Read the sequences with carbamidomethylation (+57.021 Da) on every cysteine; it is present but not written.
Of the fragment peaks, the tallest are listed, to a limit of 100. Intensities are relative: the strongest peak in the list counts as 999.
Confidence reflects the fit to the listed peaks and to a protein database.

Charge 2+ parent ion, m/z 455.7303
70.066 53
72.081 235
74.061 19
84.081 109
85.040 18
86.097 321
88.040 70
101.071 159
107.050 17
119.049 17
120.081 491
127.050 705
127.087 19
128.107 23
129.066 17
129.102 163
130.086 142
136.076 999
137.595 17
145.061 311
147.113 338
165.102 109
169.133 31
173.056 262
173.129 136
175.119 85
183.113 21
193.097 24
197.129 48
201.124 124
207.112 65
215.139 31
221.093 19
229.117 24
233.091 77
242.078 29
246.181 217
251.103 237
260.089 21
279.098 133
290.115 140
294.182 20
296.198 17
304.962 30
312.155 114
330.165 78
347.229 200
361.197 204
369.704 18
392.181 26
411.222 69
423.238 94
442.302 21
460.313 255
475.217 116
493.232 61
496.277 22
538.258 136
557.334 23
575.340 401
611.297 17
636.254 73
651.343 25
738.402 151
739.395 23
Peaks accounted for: y1 (147.113), y2 (246.181), y3 (347.229), y4 (460.313), y5 (575.340), y6 (738.402), y6^2 (369.704), b2 (173.056), y1-H2O (129.102), y1-NH3 (130.086), y4-H2O (442.302), y5-H2O (557.334), a2 (145.061), internal TV-CO (173.129), internal TV-H2O (183.113), internal IT-H2O (197.129), internal TV (201.124), internal IT (215.139), internal DI (229.117), internal DY-CO (251.103), internal DY (279.098), internal DIT-H2O (312.155), internal DIT (330.165), internal YDI (392.181), internal YDIT (493.232), imm. V (72.081), imm. T (74.061), imm. K-NH3 (84.081), imm. L/I (86.097), imm. D (88.040), imm. Y (136.076)
Top candidate: GDYDITVK [99%]
Elemental formula: C40H63N9O15
Calculated mass: 909.4444 Da
Precursor error: +1.8 ppm
Bond coverage: 6 of 7
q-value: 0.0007
Source protein: Uncharacterized protein (DPMN_118122, A0A9D4JN80)
Protein positions: 2649-2656
Residues the ladder does not order: G1-D2

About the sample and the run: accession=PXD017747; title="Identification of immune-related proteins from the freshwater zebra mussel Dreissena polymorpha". The material is from Dreissena polymorpha. Protease used: trypsin. The measurements were made on Q Exactive HF.